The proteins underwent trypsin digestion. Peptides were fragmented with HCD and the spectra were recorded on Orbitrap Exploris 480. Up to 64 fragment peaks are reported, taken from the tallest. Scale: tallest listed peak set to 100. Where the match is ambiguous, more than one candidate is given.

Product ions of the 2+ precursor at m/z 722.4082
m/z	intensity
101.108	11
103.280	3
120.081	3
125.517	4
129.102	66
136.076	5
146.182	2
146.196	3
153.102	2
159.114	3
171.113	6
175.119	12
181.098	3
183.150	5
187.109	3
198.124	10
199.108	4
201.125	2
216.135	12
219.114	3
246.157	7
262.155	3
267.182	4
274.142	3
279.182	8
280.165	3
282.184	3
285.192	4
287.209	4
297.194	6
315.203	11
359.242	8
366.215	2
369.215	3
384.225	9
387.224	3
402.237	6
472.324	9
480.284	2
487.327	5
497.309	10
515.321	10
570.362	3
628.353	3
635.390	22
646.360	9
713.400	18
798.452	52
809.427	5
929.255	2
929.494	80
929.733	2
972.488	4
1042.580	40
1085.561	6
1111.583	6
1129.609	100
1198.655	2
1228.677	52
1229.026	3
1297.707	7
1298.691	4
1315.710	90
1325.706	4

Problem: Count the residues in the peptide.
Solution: Its length is 12 residues.

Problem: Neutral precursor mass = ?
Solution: The value is 1442.802 Da, the product of (m/z − 1.00728) and 2.

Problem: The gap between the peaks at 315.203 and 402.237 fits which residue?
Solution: The gap amounts to 87.034; the matching residue is serine (S) at residue mass 87.032.

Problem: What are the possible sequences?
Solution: KSVSLMYYLIAR - high, 99%

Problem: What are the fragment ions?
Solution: {"y1": 175.119, "y2": 246.157, "y3": 359.242, "y4": 472.324, "y5": 635.390, "y6": 798.452, "y7": 929.494, "y8": 1042.580, "y9": 1129.609, "y10": 1228.677, "y11": 1315.710, "b2": 216.135, "b3": 315.203, "b4": 402.237, "b5": 515.321, "b6": 646.360, "b7": 809.427, "b8": 972.488, "b10": 1198.655, "y11-H2O": 1297.707, "y11-NH3": 1298.691, "b2-H2O": 198.124, "b2-NH3": 199.108, "b3-H2O": 297.194, "b4-H2O": 384.225, "b5-H2O": 497.309, "b6-H2O": 628.353, "a1": 101.108, "a3": 287.209, "a5": 487.327, "p-H2O^2+": 713.400, "internal-SV-CO": 159.114, "internal-SV": 187.109, "internal-SL": 201.125, "internal-SVS": 274.142, "internal-SVSL": 387.224, "imm. Y": 136.076}